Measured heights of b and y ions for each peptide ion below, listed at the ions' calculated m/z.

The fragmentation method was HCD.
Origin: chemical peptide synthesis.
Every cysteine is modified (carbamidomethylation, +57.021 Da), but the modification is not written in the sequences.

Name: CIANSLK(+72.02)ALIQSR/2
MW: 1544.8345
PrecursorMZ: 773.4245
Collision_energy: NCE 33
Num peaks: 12
175.119 24 y1
262.151 16 y2
345.159 9 b3
390.210 36 y3
503.294 32 y4
616.378 25 y5
687.415 60 y6
887.531 72 y7
1000.615 36 y8
1087.647 48 y9
1201.690 58 y10
1272.727 100 y11

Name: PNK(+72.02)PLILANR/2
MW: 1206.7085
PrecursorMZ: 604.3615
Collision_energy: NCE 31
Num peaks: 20
175.119 11 y1
212.103 26 b2
289.162 2 y2
360.199 7 y3
398.756 4 y7++
412.219 46 b3
460.284 1 b8++
473.283 14 y4
498.814 4 y8++
509.272 2 b4
555.835 1 y9++
586.367 10 y5
622.356 2 b5
699.451 6 y6
735.440 2 b6
796.504 100 y7
848.524 1 b7
919.561 1 b8
996.620 15 y8
1110.663 7 y9

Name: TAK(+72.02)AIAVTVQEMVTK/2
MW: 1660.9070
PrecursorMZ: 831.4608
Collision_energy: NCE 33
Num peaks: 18
147.113 7 y1
173.092 7 b2
248.160 14 y2
347.229 11 y3
373.208 92 b3
444.245 64 b4
478.269 19 y4
557.329 14 b5
607.312 15 y5
628.366 9 b6
735.371 22 y6
834.439 18 y7
935.487 67 y8
1034.555 52 y9
1105.592 100 y10
1218.676 52 y11
1289.713 50 y12
1489.829 5 y13

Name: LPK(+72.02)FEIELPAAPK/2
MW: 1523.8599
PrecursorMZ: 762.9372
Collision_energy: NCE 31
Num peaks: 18
147.113 35 y1
211.144 2 b2
244.166 100 y2
315.203 29 y3
411.260 28 b3
483.293 36 y5
596.377 23 y6
657.869 17 y11++
687.371 9 b5
706.395 27 y12++
725.419 12 y7
800.455 16 b6
838.503 20 y8
929.498 43 b7
967.546 15 y9
1042.582 29 b8
1114.614 9 y10
1314.730 14 y11

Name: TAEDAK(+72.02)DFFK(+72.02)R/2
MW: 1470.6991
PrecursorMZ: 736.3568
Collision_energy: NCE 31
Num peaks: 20
173.092 100 b2
175.119 50 y1
302.135 23 b3
375.235 23 y2
402.175 1 b7++
417.162 13 b4
488.199 10 b5
492.761 4 y6++
522.303 22 y3
528.280 2 y7++
585.793 1 y8++
669.372 35 y4
688.315 7 b6
784.399 73 y5
950.410 1 b8
984.515 45 y6
1055.552 40 y7
1170.579 47 y8
1299.622 31 y9
1370.659 1 y10

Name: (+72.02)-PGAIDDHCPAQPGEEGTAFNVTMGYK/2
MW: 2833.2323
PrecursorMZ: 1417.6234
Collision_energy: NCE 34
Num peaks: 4
147.113 11 y1
227.103 36 b2
298.140 100 b3
411.224 46 b4

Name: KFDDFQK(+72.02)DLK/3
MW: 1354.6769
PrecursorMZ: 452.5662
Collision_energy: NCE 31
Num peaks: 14
147.113 56 y1
253.616 1 b4++
260.197 81 y2
276.171 7 b2
288.174 6 y4++
327.150 2 b5++
375.224 34 y3
391.198 19 b3
506.225 94 b4
575.340 100 y4
653.293 23 b5
703.398 49 y5
781.352 12 b6
1096.495 1 b8

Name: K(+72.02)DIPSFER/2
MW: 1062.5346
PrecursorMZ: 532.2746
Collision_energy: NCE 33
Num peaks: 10
175.119 12 y1
304.162 2 y2
316.150 49 b2
318.161 4 y5++
429.234 18 b3
451.230 2 y3
538.262 6 y4
635.315 100 y5
748.399 21 y6
863.426 17 y7

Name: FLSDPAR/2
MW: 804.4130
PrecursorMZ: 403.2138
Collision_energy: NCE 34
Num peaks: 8
175.119 34 y1
246.156 2 y2
329.680 2 y6++
343.209 100 y3
348.192 1 b3
458.236 14 y4
463.219 3 b4
658.352 1 y6

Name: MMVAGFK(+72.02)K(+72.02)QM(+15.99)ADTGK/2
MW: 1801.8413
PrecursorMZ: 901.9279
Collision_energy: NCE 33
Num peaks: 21
147.113 12 y1
204.134 16 y2
263.088 100 b2
305.182 27 y3
362.157 37 b3
420.209 13 y4
433.194 3 b4
490.215 2 b5
491.246 15 y5
583.790 7 y9++
637.284 4 b6
638.281 19 y6
657.324 4 y10++
766.340 17 y7
837.400 2 b7
966.456 30 y8
1166.572 22 y9
1313.641 11 y10
1370.662 33 y11
1441.699 20 y12
1540.768 6 y13

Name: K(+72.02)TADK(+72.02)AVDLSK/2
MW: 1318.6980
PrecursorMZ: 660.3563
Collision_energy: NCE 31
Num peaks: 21
147.113 19 y1
234.145 37 y2
302.171 12 b2
347.229 100 y3
373.208 12 b3
380.198 1 b6++
416.742 1 y7++
429.732 1 b7++
462.256 12 y4
474.256 1 y8++
488.235 6 b4
509.774 2 y9++
561.324 5 y5
587.304 1 b10++
632.361 13 y6
688.351 1 b5
759.388 2 b6
832.477 9 y7
947.504 8 y8
1018.542 22 y9
1119.589 7 y10

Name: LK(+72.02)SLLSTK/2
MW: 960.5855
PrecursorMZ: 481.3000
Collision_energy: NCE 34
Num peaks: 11
147.113 85 y1
248.160 16 y2
314.207 41 b2
335.193 44 y3
401.239 23 b3
424.758 10 y7++
448.277 27 y4
514.324 9 b4
561.361 12 y5
648.393 100 y6
848.509 51 y7

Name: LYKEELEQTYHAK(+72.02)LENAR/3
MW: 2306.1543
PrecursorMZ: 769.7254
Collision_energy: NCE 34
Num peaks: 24
175.119 77 y1
246.156 10 y2
277.155 13 b2
360.199 20 y3
489.242 26 y4
505.773 36 y8++
534.292 17 b4
602.326 34 y5
637.828 11 y10++
663.335 6 b5
701.857 8 y11++
753.367 19 b12++
766.379 34 y12++
802.442 57 y6
822.921 30 y13++
873.479 100 y7
887.442 39 y14++
951.963 57 y15++
1010.538 79 y8
1016.011 41 y16++
1173.601 49 y9
1274.649 33 y10
1402.707 18 y11
1531.750 8 y12